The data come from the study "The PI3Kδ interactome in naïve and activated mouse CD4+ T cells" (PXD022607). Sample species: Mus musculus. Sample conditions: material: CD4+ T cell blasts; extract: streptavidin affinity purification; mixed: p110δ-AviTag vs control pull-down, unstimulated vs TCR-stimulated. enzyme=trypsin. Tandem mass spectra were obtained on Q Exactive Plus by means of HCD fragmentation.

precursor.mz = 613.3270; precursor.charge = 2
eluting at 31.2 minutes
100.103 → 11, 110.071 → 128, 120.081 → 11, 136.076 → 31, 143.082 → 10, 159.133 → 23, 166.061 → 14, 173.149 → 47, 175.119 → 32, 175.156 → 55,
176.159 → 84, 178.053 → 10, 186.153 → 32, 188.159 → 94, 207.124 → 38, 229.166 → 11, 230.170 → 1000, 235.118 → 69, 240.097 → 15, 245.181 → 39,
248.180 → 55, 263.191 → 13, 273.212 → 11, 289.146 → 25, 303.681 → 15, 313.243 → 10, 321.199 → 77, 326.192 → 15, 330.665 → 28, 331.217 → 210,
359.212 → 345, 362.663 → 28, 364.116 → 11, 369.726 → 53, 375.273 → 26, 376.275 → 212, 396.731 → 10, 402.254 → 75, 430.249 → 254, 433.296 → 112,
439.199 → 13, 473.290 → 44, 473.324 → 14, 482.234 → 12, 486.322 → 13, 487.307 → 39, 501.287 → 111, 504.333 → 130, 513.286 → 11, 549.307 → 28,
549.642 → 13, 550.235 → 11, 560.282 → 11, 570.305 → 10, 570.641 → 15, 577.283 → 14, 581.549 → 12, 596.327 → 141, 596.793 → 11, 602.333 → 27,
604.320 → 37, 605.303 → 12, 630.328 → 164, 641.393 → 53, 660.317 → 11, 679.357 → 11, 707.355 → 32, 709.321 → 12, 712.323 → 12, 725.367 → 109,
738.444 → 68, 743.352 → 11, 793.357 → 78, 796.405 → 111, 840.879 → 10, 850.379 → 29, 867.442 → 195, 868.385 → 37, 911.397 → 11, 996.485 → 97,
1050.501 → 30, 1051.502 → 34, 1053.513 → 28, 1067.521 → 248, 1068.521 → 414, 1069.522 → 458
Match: (tmt)-EAAEM(diox)GK(tmt), high, 90%
Modified residues: a TMT 6/10/11-plex tag on the N-terminus, dioxidation on M5 and a TMT 6/10/11-plex tag on K7
Chemical formula: C45[13C]8H90N10[15N]2O18S
Precursor mass error: -2.6 ppm
Matched peaks: tag ion (230.170), a1 (331.217), b1 (359.212), int(AEM(diox)) (364.116), y1 (376.275), a2 (402.254), b2 (430.249), y2 (433.296), a3 (473.290), b3 (501.287), y3 (596.327), a4 (602.333), precursor-H2O++ (604.320), b4 (630.328), y4-H2O (707.355), y4 (725.367), b5 (793.357), y5 (796.405), b6 (850.379), y6 (867.442)